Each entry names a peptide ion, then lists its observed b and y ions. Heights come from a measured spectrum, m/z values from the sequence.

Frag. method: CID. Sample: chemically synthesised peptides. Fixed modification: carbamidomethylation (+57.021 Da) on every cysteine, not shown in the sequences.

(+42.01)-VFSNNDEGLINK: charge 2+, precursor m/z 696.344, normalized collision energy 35
261.156;30 y2
289.155;7 b2
374.240;32 y3
376.187;4 b3
487.324;5 y4
490.230;2 b4
508.754;3 y9²⁺
544.345;21 y5
552.270;21 y10²⁺
604.273;10 b5
625.804;100 y11²⁺
673.388;26 y6
719.299;4 b6
788.415;14 y7
848.342;10 b7
902.458;15 y8
905.364;7 b8
1016.501;12 y9
1018.448;38 b9
1103.533;17 y10
1131.532;49 b10
1245.575;5 b11
1250.601;1 y11

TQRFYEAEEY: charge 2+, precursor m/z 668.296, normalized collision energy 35
230.114;2 b2
311.124;8 y2
386.215;6 b3
440.166;5 y3
448.717;1 b7²⁺
511.203;9 y4
513.238;21 b8²⁺
533.283;6 b4
577.759;100 b9²⁺
640.246;8 y5
696.346;12 b5
803.309;2 y6
825.389;23 b6
896.426;18 b7
950.378;3 y7
1025.469;44 b8
1106.479;4 y8
1154.511;13 b9

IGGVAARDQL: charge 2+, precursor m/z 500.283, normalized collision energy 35
171.113;4 b2
228.134;11 b3
260.160;2 y2
327.203;20 b4
337.185;2 y6²⁺
370.706;12 b8²⁺
375.187;3 y3
386.719;4 y7²⁺
398.240;10 b5
415.230;7 y8²⁺
434.735;35 b9²⁺
443.741;6 y9²⁺
469.277;10 b6
531.289;17 y4
602.326;42 y5
625.378;9 b7
673.363;100 y6
740.405;8 b8
772.431;5 y7
829.453;15 y8
868.464;6 b9
886.474;15 y9

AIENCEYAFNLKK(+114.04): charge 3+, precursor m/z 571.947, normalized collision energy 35
185.128;7 b2
261.156;6 y1
308.692;3 y4²⁺
314.171;3 b3
382.227;12 y5²⁺
389.251;10 y2
417.745;10 y6²⁺
428.214;2 b4
499.277;9 y7²⁺
502.335;10 y3
563.798;15 y8²⁺
588.245;1 b5
616.378;19 y4
643.814;9 y9²⁺
700.835;32 y10²⁺
717.287;7 b6
727.343;1 b12²⁺
763.446;16 y5
765.356;100 y11²⁺
821.898;2 y12²⁺
834.483;5 y6
880.351;9 b7
951.388;11 b8
997.547;4 y7
1098.456;1 b9

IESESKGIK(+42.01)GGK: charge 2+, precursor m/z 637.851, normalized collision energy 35
204.134;1 y2
243.134;9 b2
261.156;9 y3
330.166;3 b3
408.751;11 y8²⁺
431.261;15 y4
459.209;3 b4
473.272;2 y9²⁺
507.777;7 b9²⁺
516.788;100 y10²⁺
544.345;4 y5
546.241;1 b5
581.309;27 y11²⁺
601.367;41 y6
674.336;4 b6
729.462;11 y7
731.357;2 b7
816.494;31 y8
844.441;7 b8
945.536;7 y9
1014.547;13 b9
1032.568;34 y10
1071.568;2 b10
1128.589;3 b11
1161.611;2 y11

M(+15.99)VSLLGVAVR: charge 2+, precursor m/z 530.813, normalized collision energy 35
175.119;5 y1
247.111;26 b2
274.187;9 y2
334.143;11 b3
345.224;45 y3
444.293;11 y4
447.227;8 b4
501.314;93 y5
560.311;36 b5
614.398;48 y6
617.333;6 b6
716.401;22 b7
727.482;25 y7
787.438;8 b8
814.515;100 y8
886.507;7 b9
913.583;2 y9

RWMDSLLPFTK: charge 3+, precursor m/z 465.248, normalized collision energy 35
246.644;18 y4²⁺
248.160;1 y2
295.131;1 b4²⁺
303.186;12 y5²⁺
338.647;3 b5²⁺
359.729;4 y6²⁺
395.229;21 y3
403.245;4 y7²⁺
451.731;91 b7²⁺
474.228;2 b3
492.282;100 y4
589.255;3 b4
605.366;34 y5
624.316;1 b10²⁺
676.287;9 b5
718.450;3 y6
789.371;25 b6
902.455;4 b7

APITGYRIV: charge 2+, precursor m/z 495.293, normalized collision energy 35
169.097;9 b2
231.170;2 y2
282.181;12 b3
380.211;9 b7²⁺
383.229;16 b4
387.271;7 y3
411.248;13 y7²⁺
436.753;31 b8²⁺
440.250;7 b5
459.774;77 y8²⁺
550.335;15 y4
603.314;5 b6
607.356;70 y5
708.404;100 y6
759.415;5 b7
821.488;33 y7
872.499;4 b8

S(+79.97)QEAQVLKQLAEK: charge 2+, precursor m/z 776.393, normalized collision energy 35
276.155;15 y2
296.064;5 b2
347.193;35 y3
415.261;1 y7²⁺
425.107;16 b3
460.277;30 y4
482.729;2 b8²⁺
496.144;7 b4
528.824;4 y9²⁺
564.343;91 y10²⁺
588.335;42 y5
603.300;3 b10²⁺
624.203;5 b5
628.864;96 y11²⁺
638.818;4 b11²⁺
692.893;100 y12²⁺
703.340;15 b12²⁺
716.430;60 y6
723.271;9 b6
829.514;77 y7
836.355;5 b7
928.583;54 y8
964.450;4 b8
1056.641;42 y9
1092.509;9 b9
1127.678;49 y10
1205.593;18 b10
1256.721;6 y11
1276.630;17 b11
1405.672;18 b12

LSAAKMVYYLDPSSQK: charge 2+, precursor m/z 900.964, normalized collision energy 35
343.198;5 b4
362.203;4 y3
432.736;1 b8²⁺
449.235;2 y4
471.293;6 b5
514.268;1 b9²⁺
546.288;100 y5
550.767;1 y9²⁺
570.810;2 b10²⁺
600.301;1 y10²⁺
602.333;16 b6
628.323;2 b11²⁺
661.315;23 y6
665.821;3 y11²⁺
701.401;24 b7
720.366;2 b13²⁺
729.869;8 y12²⁺
765.387;17 y13²⁺
774.399;15 y7
800.906;3 y14²⁺
827.911;7 b15²⁺
844.422;9 y15²⁺
864.465;38 b8
937.463;28 y8
1027.528;13 b9
1100.526;42 y9
1140.612;23 b10
1199.594;27 y10
1255.639;64 b11
1330.635;25 y11
1439.724;1 b13
1458.730;4 y12
1526.756;3 b14
1529.767;1 y13
1654.815;2 b15

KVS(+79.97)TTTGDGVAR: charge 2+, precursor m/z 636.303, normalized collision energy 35
228.171;23 b2
246.156;7 y2
345.224;5 y3
378.170;1 b7²⁺
388.698;2 y8²⁺
395.169;4 b3
402.246;100 y4
435.684;5 b8²⁺
464.195;4 b9²⁺
496.217;3 b4
513.729;1 b10²⁺
517.273;7 y5
522.721;2 y10²⁺
549.247;2 b11²⁺
572.256;8 y11²⁺
574.294;28 y6
597.264;13 b5
675.342;27 y7
698.312;6 b6
755.333;5 b7
776.390;31 y8
870.360;59 b8
877.437;68 y9
927.382;2 b9
1026.450;7 b10
1044.436;18 y10
1097.487;6 b11
1143.504;5 y11

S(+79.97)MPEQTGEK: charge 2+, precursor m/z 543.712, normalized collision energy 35
276.155;2 y2
299.046;24 b2
333.177;5 y3
394.693;80 y7²⁺
396.099;3 b3
434.225;11 y4
525.141;12 b4
562.283;4 y5
653.200;3 b5
691.326;3 y6
754.248;2 b6
788.378;100 y7
940.312;2 b8

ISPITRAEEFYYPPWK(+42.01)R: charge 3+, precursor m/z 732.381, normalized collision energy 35
314.682;2 y4²⁺
345.224;1 y2
363.208;40 y5²⁺
444.740;10 y6²⁺
499.269;1 b9²⁺
526.272;2 y7²⁺
531.304;3 y3
572.803;8 b10²⁺
599.806;2 y8²⁺
628.357;21 y4
654.335;33 b11²⁺
664.327;1 y9²⁺
668.409;8 b6
725.409;100 y5
764.367;2 y11²⁺
784.393;7 b13²⁺
832.920;1 b14²⁺
842.418;2 y12²⁺
868.489;2 b8
888.473;21 y6
892.941;2 y13²⁺
925.959;3 b15²⁺
949.483;1 y14²⁺
997.531;13 b9
998.010;8 y15²⁺
1011.012;9 b16²⁺
1041.526;3 y16²⁺
1051.536;3 y7
1144.600;4 b10
1307.663;7 b11
1470.726;16 b12